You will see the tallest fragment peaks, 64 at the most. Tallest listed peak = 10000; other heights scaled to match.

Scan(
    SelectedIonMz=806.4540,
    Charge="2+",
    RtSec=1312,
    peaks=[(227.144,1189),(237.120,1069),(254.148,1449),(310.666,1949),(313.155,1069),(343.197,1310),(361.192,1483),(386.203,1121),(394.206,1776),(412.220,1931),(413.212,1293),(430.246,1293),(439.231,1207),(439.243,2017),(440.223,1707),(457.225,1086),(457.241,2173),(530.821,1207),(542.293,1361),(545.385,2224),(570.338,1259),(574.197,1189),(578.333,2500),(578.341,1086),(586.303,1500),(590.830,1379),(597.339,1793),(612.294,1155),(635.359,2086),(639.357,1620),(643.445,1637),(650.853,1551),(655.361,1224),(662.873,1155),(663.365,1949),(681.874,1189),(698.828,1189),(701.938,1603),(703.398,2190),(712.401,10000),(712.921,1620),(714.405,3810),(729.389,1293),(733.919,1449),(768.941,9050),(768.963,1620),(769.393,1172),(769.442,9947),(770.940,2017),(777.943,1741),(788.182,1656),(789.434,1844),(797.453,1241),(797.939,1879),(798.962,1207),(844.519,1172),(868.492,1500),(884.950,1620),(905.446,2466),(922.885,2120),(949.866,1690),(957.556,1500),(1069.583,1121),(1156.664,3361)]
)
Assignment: ALGTNPTNAEVKKVLG, 99%
Calculated mass: 1610.8992 Da
Bond coverage: 10 of 15
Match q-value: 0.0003
Source protein: Myosin light chain 1/3, skeletal muscle isoform (Myl1, P05977)
Protein's organism: Mus musculus
Measured neutral mass: 1610.893 Da
Peak identities: y6+ at 643.445, y9+ at 957.556, y11++ at 578.341, y12++ at 635.359, y14++ at 714.405, y15++ at 770.940, b4+ at 343.197, b5+ at 457.241, b8+ at 769.393, b13++ at 662.873, b14++ at 712.401, b15++ at 768.941, b5-H2O+ at 439.231, b5-NH3+ at 440.223, b14-H2O++ at 703.398, prec-H2O++ at 797.453, prec-NH3++ at 797.939, int(LGTN) at 386.203, b15++ isotope at 769.442

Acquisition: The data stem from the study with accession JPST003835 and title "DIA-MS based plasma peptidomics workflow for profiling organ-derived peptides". Origin (species): Mus musculus. The sample: material: muscle; extract: endogenous peptide extract. Data were acquired on peptides that had not been treated with a protease. Mass spectrometer used: timsTOF HT.